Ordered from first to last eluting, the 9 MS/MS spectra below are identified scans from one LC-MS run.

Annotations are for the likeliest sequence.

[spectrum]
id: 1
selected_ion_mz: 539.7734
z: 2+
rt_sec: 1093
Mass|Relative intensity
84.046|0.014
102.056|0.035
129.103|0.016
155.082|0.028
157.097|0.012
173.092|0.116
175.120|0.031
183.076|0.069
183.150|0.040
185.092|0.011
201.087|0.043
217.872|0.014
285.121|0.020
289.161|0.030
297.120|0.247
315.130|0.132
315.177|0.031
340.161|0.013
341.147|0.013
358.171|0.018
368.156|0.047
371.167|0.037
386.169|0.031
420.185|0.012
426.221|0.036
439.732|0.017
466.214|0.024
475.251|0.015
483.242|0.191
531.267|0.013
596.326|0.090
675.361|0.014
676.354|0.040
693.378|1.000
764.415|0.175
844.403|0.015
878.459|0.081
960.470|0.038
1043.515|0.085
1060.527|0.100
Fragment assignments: 84.046 immonium E-H2O, 102.056 a1, 173.092 a2, 175.120 y1, 183.076 b2-H2O, 201.087 b2, 289.161 y2, 297.120 b3-H2O, 315.130 b3, 358.171 a4, 368.156 b4-H2O, 386.169 b4, 426.221 y3, 439.732 y8++, 466.214 y4-NH3, 475.251 y9++, 483.242 y4, 596.326 y5, 676.354 y6-NH3, 693.378 y6, 764.415 y7, 878.459 y8
Interpretation: EANAPIGHNR (99%)
Calculated monoisotopic mass: 1077.5316 Da | Precursor mass error: +0.6 ppm | Explained intensity: 83% | Taxon: Homo sapiens

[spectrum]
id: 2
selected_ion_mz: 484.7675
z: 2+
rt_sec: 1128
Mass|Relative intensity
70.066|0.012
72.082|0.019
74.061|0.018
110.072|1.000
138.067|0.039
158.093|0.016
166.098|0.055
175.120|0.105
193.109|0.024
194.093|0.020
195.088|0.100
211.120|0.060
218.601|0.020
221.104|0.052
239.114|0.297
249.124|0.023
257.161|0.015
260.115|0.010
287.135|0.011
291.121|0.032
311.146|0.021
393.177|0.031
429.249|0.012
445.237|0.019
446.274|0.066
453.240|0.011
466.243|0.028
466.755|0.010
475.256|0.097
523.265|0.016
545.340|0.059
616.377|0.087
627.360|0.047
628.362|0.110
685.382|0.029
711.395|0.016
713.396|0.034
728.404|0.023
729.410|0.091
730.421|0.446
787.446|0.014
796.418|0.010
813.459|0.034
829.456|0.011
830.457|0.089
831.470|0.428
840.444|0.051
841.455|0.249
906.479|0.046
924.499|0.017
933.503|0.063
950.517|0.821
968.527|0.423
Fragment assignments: 72.082 immonium V, 74.061 immonium T, 110.072 immonium H, 158.093 y1-NH3, 175.120 y1, 211.120 a2, 221.104 b2-H2O, 239.114 b2, 257.161 y2-NH3, 287.135 int. TNA, 429.249 y4-NH3, 446.274 y4, 523.265 b5, 545.340 y5, 616.377 y6, 713.396 y7-NH3, 730.421 y7, 813.459 y8-H2O, 831.470 y8, 968.527 prec
Interpretation: HTNAVATVR (99%)
Calculated monoisotopic mass: 967.5199 Da | Precursor mass error: +0.5 ppm | Explained intensity: 59% | Taxon: Homo sapiens

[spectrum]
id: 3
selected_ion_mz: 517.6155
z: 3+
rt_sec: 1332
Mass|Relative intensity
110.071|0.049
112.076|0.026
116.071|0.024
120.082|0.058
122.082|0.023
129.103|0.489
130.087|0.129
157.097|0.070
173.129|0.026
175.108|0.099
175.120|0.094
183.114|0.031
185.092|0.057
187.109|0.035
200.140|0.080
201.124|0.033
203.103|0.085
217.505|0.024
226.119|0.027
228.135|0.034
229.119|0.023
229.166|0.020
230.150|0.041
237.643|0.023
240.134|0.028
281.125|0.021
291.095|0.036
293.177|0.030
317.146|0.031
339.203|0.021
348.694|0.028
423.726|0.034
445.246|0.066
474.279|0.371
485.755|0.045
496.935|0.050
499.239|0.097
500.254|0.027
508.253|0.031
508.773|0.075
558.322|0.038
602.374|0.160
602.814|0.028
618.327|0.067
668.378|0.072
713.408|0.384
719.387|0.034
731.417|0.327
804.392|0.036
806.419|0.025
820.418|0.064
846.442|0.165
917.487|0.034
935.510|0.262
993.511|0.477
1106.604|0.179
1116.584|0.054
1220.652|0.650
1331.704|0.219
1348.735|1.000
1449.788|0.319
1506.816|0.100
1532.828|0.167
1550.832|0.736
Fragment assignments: 120.082 immonium F, 157.097 b3-H2O++, 175.108 a2, 175.120 y1, 185.092 b2-H2O, 200.140 int. NI-CO, 203.103 b2, 228.135 int. NI, 230.150 int. TK, 237.643 y4++, 293.177 y5-NH3++, 423.726 y7++, 445.246 b4, 474.279 y4, 558.322 b5, 602.374 y5, 713.408 y6-H2O, 731.417 y6, 820.418 b7, 846.442 y7, 993.511 y8, 1106.604 y9, 1116.584 b10-H2O, 1220.652 y10, 1331.704 y11-NH3, 1348.735 y11, 1449.788 y12, 1550.832 prec
Interpretation: TTKNIFDEKGNKR (99%)
Calculated monoisotopic mass: 1549.8213 Da | Precursor mass error: +2.2 ppm | Explained intensity: 72% | Taxon: Homo sapiens

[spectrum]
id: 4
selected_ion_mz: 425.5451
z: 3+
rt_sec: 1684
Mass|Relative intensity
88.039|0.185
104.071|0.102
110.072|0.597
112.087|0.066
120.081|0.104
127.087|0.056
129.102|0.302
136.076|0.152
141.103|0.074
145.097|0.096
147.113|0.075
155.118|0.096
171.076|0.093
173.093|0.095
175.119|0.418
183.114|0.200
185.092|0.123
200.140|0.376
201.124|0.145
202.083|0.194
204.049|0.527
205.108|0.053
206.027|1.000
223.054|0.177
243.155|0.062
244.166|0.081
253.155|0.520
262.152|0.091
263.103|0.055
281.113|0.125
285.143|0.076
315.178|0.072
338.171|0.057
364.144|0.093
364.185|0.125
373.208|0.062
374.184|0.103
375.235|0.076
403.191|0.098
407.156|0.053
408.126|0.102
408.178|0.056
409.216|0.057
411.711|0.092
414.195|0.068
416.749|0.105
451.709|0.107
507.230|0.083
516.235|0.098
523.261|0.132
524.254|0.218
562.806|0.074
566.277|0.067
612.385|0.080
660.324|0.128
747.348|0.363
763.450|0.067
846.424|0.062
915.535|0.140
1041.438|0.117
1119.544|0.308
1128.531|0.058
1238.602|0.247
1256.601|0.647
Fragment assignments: 110.072 immonium H, 112.087 immonium R-NH3, 136.076 immonium Y, 175.119 y1, 200.140 a2, 374.184 y6++, 409.216 y3, 523.261 y4, 524.254 y9++, 660.324 y5, 747.348 y6, 846.424 y7
Interpretation: NISNVSHNYAR (99%)
Calculated monoisotopic mass: 1273.6163 Da | Precursor mass error: -2.3 ppm | Explained intensity: 25% | Taxon: Homo sapiens

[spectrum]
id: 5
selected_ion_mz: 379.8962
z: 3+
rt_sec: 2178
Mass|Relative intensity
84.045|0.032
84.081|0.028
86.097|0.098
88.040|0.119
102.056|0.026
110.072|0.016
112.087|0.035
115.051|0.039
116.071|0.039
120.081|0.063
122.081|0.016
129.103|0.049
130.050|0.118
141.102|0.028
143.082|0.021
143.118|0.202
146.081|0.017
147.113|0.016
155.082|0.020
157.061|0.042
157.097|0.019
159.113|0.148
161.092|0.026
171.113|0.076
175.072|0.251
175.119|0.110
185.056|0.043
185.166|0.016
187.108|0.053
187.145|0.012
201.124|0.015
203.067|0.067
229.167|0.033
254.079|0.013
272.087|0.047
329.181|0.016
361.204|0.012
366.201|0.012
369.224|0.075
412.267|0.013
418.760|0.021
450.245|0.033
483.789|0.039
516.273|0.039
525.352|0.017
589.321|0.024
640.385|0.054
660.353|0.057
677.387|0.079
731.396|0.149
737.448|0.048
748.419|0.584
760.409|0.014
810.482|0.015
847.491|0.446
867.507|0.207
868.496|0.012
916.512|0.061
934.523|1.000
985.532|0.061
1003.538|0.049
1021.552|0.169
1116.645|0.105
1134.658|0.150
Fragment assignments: 84.081 immonium K-NH3, 86.097 immonium L/I, 110.072 immonium H, 112.087 immonium R-NH3, 161.092 a2, 175.119 y1, 369.224 y6++, 418.760 y7++, 640.385 y5, 737.448 y6
Interpretation: STIVPSLKHR (90%)
Calculated monoisotopic mass: 1136.6666 Da | Precursor mass error: +0.2 ppm | Explained intensity: 9% | Taxon: Homo sapiens
Another precursor seems to contribute: AVVGGLDIHKK, charge 3, m/z 379.57; its peaks: 147.113 y1, 171.113 b2, 412.267 y3, 525.352 y4, 810.482 y7, 867.507 y8

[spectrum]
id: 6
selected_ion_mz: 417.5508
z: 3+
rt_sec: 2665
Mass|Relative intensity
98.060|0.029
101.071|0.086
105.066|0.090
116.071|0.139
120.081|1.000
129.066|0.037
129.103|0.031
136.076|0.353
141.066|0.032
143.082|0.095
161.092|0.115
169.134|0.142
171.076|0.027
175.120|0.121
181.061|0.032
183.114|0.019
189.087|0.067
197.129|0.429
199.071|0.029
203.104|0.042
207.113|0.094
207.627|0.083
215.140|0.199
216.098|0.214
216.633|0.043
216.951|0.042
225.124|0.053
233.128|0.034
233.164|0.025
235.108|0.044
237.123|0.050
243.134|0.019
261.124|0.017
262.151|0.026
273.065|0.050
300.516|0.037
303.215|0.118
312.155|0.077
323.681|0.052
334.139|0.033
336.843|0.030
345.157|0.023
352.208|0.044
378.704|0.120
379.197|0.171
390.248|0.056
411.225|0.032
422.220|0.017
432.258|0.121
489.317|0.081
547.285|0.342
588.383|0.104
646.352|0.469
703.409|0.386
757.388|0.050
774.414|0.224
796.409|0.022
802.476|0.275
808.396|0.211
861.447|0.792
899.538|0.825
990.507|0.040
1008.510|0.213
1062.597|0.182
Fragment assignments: 101.071 immonium Q, 120.081 immonium F, 175.120 y1, 207.113 int. FS-CO, 207.627 y3-H2O++, 215.140 a2, 216.098 int. SQ, 216.633 y3++, 225.124 b2-H2O, 235.108 int. FS, 243.134 b2, 303.215 y2, 323.681 y5++, 336.843 y8+++, 378.704 y6-H2O++, 379.197 y6-NH3++, 422.220 y7-H2O++, 432.258 y3, 547.285 y4, 646.352 y5, 757.388 y6-NH3, 774.414 y6, 861.447 y7, 990.507 y8-H2O, 1008.510 y8
Interpretation: ELFSQVDEKR (99%)
Calculated monoisotopic mass: 1249.6303 Da | Precursor mass error: +0.2 ppm | Explained intensity: 52% | Taxon: Homo sapiens
Another precursor seems to contribute: STYPVDVVKSR, charge 3, m/z 417.56; its peaks: 189.087 b2, 262.151 y2, 390.248 y3, 489.317 y4, 588.383 y5, 703.409 y6, 802.476 y7, 899.538 y8, 1062.597 y9

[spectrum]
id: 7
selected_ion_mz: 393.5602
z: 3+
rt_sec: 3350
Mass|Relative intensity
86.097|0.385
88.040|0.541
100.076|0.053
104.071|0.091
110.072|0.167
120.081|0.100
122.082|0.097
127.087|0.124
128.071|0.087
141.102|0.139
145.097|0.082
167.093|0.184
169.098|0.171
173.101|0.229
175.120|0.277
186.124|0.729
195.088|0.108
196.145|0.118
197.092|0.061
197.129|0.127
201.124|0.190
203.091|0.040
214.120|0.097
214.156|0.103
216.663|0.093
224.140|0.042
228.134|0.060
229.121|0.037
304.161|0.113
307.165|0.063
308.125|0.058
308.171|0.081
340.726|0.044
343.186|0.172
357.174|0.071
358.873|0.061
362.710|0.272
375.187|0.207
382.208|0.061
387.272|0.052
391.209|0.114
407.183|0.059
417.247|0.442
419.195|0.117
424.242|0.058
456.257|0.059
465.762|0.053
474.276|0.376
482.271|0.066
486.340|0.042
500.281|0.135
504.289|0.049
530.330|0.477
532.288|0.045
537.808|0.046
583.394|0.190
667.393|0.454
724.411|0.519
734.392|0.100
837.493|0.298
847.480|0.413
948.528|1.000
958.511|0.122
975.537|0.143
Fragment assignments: 86.097 immonium L/I, 110.072 immonium H, 167.093 int. GH-CO, 175.120 y1, 186.124 a2, 195.088 int. GH, 197.092 b2-NH3, 214.120 b2, 228.134 int. VQ, 304.161 y2, 308.171 int. LGH, 362.710 y6++, 417.247 y3, 474.276 y8-H2O++, 530.330 y4, 667.393 y5, 724.411 y6, 837.493 y7, 948.528 y8-NH3
Interpretation: NVQLGHILER (99%)
Calculated monoisotopic mass: 1177.6568 Da | Precursor mass error: +1.7 ppm | Explained intensity: 55% | Taxon: Homo sapiens

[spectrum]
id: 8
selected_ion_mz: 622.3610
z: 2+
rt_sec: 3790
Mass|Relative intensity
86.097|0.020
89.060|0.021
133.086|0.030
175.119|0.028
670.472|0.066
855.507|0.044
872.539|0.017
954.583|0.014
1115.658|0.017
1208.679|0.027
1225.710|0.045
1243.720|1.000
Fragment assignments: 86.097 immonium L/I, 175.119 y1, 670.472 y5, 855.507 y7-NH3, 872.539 y7, 954.583 y8-NH3, 1115.658 y10, 1243.720 prec
Interpretation: GAGSVSDIIRLR (90%)
Calculated monoisotopic mass: 1242.7044 Da | Precursor mass error: +2.4 ppm | Explained intensity: 91%

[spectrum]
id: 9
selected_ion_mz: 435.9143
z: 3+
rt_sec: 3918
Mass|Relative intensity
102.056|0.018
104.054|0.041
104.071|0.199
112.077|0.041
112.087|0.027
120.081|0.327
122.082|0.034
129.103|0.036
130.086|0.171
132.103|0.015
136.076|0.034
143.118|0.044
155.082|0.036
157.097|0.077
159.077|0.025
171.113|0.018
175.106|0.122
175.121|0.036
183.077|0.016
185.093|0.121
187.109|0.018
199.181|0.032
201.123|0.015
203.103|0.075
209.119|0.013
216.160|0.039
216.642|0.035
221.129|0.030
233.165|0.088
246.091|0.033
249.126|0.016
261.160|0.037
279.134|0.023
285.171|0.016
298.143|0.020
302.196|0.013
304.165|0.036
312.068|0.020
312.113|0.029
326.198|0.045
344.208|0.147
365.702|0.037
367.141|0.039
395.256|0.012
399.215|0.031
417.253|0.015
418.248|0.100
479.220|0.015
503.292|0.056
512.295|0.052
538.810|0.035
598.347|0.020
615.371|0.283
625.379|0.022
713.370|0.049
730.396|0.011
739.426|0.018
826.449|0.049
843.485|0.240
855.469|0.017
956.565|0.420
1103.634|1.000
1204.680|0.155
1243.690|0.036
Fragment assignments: 112.087 immonium R-NH3, 120.081 immonium F, 143.118 int. AV-CO, 171.113 int. AV, 175.106 a2, 175.121 y1, 185.093 b2-H2O, 203.103 b2, 221.129 int. TF-CO, 233.165 int. FL-CO, 249.126 int. TF, 261.160 int. FL, 365.702 y6++, 598.347 y5-NH3, 615.371 y5, 713.370 y6-NH3, 730.396 y6, 826.449 y7-NH3, 843.485 y7, 956.565 y8, 1103.634 y9, 1204.680 y10
Interpretation: TTFLLDAVRNR (99%)
Calculated monoisotopic mass: 1304.7201 Da | Precursor mass error: +0.8 ppm | Explained intensity: 65% | Taxon: Homo sapiens

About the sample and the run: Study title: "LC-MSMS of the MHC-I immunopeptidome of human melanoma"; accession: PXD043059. The sample was sourced from Homo sapiens. No protease was added before measurement. Acquisition was done on orbitrap.